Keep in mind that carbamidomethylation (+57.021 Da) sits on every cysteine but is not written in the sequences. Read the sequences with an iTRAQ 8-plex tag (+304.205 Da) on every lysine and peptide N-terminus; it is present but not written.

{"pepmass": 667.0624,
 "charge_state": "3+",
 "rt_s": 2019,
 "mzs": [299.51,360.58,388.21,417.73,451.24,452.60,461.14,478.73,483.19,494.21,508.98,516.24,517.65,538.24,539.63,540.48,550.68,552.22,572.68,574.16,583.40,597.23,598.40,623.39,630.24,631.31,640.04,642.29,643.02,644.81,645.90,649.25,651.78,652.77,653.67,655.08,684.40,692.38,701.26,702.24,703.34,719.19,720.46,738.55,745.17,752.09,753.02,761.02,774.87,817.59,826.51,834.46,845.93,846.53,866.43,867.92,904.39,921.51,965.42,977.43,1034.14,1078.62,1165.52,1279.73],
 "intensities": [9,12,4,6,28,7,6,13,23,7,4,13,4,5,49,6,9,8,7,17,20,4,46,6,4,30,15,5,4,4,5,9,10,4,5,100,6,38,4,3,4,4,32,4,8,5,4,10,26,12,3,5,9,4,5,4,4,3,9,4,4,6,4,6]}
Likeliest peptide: FISDVVISNPATK
Assignment confidence: 99%
Could also be: none close
Modified residues: only the fixed ones
Molecular formula: C77[13C]14H151N21[15N]2O26
Calculated monoisotopic mass: 1998.1611 Da
Error: +2.1 ppm
Bonds covered: 8 of 12
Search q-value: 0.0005
Observed mass: 1998.165 Da
Marked peaks: b7++ 539.63, y4 720.46, b9-H2O++ 631.31, y1 451.24, b12++ or y12++ 774.87, b6++ 483.19, b8++ 583.40, b8-H2O++ 574.16, b9++ 640.04, y4++ 360.58, b6 965.42, y2 552.22, y6++ 461.14, y3 623.39, y5++ 417.73, b9 1279.73, b7 1078.62, y5 834.46, b5 866.43, b8 1165.52, y4-NH3 703.34, y7++ 517.65, y6 921.51

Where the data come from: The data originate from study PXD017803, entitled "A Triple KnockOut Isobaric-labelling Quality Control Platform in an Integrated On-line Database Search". Sample organism: Saccharomyces cerevisiae. Digestion was done with trypsin. Fragment ions were generated by CID. Low-resolution MS/MS; allow 0.5 m/z on fragment masses.